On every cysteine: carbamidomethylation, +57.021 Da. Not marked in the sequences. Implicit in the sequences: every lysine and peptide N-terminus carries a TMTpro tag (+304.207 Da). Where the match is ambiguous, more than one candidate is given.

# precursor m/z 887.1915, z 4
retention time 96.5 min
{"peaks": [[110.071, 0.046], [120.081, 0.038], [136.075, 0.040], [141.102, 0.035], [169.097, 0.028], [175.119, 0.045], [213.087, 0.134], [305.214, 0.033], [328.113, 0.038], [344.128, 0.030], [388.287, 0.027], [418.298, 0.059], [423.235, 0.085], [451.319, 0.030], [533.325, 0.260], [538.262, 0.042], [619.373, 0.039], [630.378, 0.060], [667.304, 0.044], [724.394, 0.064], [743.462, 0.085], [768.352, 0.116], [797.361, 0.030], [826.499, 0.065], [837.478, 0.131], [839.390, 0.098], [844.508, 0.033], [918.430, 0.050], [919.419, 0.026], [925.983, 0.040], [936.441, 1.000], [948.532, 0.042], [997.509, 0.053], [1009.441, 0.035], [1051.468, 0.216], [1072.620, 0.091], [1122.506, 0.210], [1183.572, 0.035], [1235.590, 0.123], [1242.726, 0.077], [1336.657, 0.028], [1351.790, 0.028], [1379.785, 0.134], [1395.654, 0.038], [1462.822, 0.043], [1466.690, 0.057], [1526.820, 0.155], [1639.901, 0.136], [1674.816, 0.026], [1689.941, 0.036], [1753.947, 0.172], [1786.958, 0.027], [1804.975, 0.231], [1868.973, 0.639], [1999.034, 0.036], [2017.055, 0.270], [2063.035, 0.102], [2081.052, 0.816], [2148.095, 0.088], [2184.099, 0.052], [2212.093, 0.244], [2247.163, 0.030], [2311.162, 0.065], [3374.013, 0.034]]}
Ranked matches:
#1 IDPLTLDGLHM[Oxidation]LNDPDMVLADPATEDTFR - 99%
Chemical formula: C148[13C]7H246N36[15N]2O52S2; Theoretical neutral mass: 3544.7390 Da; Error: -0.6 ppm; Matched intensity: 89%; Bond coverage: 24 of 28; Measured neutral mass: 3544.737 Da; Stretches of unproven order: L6-D7, G8-L9, P15-D16, T27-F28
Matched peaks: 110.07 [H immonium], 120.08 [F immonium], 141.10 [PA-CO internal], 169.10 [PA internal], 175.12 [y1], 213.09 [DP internal], 305.21 [tag ion], 328.11 [DPD internal], 344.13 [PDM internal], 418.30 [b1], 423.24 [y3], 533.33 [b2], 538.26 [y4], 630.38 [b3], 667.30 [y5], 743.46 [b4], 768.35 [y6], 826.50 [b5-H2O], 839.39 [y7], 844.51 [b5], 918.43 [y8-H2O], 919.42 [y8-NH3], 925.98 [b14-H2O++], 936.44 [y8], 1051.47 [y9], 1072.62 [b7], 1122.51 [y10], 1235.59 [y11], 1242.73 [b9], 1351.79 [a10], 1379.79 [b10], 1462.82 [b11-CH4SO], 1526.82 [b11], 1639.90 [b12], 1689.94 [b13-CH4SO], 1753.95 [b13], 1804.98 [b14-CH4SO], 1868.97 [b14], 2017.06 [b16-CH4SO], 2063.04 [b16-H2O], 2081.05 [b16], 2148.10 [b17-CH4SO], 2184.10 [a17], 2212.09 [b17], 2247.16 [b18-CH4SO], 2311.16 [b18]

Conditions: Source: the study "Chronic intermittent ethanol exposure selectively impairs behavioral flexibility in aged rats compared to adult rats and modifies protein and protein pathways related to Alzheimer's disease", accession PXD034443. The sample was taken from Rattus norvegicus. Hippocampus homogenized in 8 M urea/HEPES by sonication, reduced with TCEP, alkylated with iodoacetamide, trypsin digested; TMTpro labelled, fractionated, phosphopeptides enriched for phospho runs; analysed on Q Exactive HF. Sample details: material: hippocampus; time: aged (70 weeks old at start); tmt mix: ethanol gavage and water gavage rats; fraction: 18. Digest: trypsin. The instrument in this experiment was Q Exactive HF.